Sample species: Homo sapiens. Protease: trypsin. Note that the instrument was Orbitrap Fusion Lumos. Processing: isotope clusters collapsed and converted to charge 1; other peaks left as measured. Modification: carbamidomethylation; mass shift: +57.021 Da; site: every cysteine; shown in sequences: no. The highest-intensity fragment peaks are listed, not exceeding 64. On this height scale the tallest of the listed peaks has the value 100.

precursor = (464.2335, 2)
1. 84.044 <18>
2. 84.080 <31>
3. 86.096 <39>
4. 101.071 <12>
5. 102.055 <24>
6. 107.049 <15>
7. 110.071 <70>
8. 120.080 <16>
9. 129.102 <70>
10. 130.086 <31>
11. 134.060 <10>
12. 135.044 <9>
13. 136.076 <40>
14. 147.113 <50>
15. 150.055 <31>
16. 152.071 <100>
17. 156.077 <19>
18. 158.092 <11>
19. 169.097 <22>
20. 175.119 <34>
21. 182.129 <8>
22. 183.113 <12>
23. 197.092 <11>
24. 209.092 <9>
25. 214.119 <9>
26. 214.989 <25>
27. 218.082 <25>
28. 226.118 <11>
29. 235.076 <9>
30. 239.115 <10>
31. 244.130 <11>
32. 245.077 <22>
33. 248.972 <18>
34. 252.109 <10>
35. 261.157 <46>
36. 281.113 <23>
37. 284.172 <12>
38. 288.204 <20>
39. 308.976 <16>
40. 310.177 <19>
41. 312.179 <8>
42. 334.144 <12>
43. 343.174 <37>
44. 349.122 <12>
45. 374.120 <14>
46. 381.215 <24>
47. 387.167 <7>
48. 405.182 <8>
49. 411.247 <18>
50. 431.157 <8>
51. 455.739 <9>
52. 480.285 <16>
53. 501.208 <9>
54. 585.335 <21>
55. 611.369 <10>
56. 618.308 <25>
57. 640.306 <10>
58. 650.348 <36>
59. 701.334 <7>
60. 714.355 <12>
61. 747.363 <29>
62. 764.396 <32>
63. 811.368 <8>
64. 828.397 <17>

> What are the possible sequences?
VNSM(+15.99)VAYK
P(correct): 99%

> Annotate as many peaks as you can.
129.102 y1-H2O; 147.113 y1; 136.076 imm. Y; 764.396 y7-CH4SO; 130.086 y1-NH3; 84.080 imm. K-NH3; 381.215 y3; 310.177 y2; 828.397 y7; 480.285 y4; 714.355 y6; 197.092 b2-NH3; 214.119 b2; 811.368 y7-NH3; 431.157 b4-NH3

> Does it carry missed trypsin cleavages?
None were missed.

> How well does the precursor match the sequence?
Taking 464.2339 as the calculated m/z, the error equals -0.8 ppm.

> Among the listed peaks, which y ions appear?
y1, y2, y3, y4, y6 and y7.

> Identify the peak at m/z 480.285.
Identity of m/z 480.285: y4 - the last 4 residues (VAYK), charge 1+.